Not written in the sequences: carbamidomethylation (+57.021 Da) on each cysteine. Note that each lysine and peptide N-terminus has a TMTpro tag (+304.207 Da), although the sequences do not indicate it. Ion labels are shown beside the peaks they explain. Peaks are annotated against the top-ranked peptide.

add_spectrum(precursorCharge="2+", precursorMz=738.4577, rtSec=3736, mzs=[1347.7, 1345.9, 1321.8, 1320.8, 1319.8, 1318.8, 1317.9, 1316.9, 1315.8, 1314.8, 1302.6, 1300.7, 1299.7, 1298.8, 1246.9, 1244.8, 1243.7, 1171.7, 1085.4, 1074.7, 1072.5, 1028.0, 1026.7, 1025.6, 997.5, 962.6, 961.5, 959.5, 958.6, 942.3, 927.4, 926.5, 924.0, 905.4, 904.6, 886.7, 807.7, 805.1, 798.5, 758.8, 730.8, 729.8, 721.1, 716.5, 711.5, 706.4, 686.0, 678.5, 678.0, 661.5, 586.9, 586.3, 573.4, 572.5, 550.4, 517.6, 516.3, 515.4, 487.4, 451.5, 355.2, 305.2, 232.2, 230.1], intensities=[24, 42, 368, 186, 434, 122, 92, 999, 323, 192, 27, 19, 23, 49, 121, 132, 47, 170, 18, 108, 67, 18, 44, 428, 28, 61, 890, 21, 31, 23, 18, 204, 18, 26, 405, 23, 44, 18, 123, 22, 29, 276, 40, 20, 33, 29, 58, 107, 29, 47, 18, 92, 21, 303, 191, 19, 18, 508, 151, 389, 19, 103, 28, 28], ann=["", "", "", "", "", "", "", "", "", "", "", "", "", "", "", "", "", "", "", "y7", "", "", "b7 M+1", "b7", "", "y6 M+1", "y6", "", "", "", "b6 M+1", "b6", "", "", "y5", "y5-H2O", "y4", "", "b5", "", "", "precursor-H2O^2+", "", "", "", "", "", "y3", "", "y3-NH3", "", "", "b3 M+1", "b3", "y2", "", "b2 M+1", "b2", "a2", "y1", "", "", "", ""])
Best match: PIGPEQVK
Match probability: 0.99
Modifications: only the fixed ones
Calculated monoisotopic mass: 1474.9005 Da
Precursor error: +0.3 ppm
Intensity explained: 51%
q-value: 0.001
Species: Mus musculus
Measured neutral mass: 1474.901 Da
Order not shown by the fragments: none

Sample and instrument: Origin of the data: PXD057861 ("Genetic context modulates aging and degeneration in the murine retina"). Source species: Mus musculus. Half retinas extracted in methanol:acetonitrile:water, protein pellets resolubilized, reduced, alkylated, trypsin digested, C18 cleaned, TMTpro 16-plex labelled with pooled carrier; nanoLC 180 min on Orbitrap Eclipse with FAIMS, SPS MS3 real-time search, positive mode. Recorded for this sample: material: retina; mixed conditions: nine mouse strains at 4, 12 and 18 months, both sexes, plus pooled carrier channel. Proteolysis: trypsin. Setup: Orbitrap Eclipse, CID. The fragment scans are low resolution (about ±0.5 m/z).